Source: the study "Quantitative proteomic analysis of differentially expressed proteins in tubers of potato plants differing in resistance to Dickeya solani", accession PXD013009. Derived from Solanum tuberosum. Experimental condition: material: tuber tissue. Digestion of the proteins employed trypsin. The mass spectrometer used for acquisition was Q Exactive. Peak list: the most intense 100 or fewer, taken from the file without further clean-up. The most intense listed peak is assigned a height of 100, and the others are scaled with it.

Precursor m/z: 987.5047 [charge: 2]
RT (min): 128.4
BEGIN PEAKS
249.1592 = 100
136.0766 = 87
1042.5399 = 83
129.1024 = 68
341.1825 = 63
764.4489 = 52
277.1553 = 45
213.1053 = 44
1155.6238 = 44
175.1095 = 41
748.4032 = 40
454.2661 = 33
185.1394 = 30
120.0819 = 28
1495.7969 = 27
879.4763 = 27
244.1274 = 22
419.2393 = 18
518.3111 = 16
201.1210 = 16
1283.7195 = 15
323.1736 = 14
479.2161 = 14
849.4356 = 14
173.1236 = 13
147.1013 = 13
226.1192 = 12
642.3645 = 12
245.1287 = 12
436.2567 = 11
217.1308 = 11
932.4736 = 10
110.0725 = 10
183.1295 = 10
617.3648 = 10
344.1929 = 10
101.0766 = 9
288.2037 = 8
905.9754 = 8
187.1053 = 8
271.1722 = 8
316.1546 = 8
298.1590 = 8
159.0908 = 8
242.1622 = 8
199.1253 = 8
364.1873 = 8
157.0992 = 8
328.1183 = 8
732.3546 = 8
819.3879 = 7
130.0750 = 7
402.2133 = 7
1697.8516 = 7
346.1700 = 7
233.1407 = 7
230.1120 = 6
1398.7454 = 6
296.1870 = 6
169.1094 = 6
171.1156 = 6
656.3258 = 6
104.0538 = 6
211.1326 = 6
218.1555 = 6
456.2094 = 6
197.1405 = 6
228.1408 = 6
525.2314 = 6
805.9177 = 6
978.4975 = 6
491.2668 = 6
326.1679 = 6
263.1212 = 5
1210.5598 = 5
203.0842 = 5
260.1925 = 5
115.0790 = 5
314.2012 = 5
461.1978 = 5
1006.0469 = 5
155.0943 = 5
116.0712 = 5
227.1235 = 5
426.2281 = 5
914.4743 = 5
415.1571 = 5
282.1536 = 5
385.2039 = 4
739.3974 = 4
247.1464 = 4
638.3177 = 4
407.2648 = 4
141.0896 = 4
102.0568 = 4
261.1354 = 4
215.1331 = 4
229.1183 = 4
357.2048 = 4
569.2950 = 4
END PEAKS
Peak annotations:
288.2037: y2 +LR
419.2393: y3 +M
518.3111: y4 +V
764.4489: y6 +FV
879.4763: y7 +D
1042.5399: y8 +Y
1155.6238: y9 +I
1283.7195: y10 +K
642.3645: y10^2+
1398.7454: y11 +D
1495.7969: y12 +P
748.4032: y12^2+
805.9177: y13^2+ +D
1697.8516: y14 +S
849.4356: y14^2+
905.9754: y15^2+ +L
277.1553: b2 +YL
364.1873: b3 +S
479.2161: b4 +D
819.3879: b7 +PDK
932.4736: b8 +I
1210.5598: b10 +YD
402.2133: y3-17
739.3974: y12-18^2+
249.1592: a2
978.4975: parent-18^2+
244.1274: internal-DK
247.1464: internal-FV
341.1825: internal-PDK
454.2661: internal-PDKI
456.2094: internal-DPDK
525.2314: internal-YDFV
732.3546: internal-PDKIYD
104.0538: imm. M
120.0819: imm. F
136.0766: imm. Y
Putative peptide: YLSDPDKIYDFVVMLR
Match probability: 99%
Not ruled out: nothing close
Mods: none | Elemental formula: C92H140N20O26S | Theoretical neutral mass: 1972.9968 Da | Error: -1.0 ppm | Intensity explained: 59% | Neutral mass: 1972.995 Da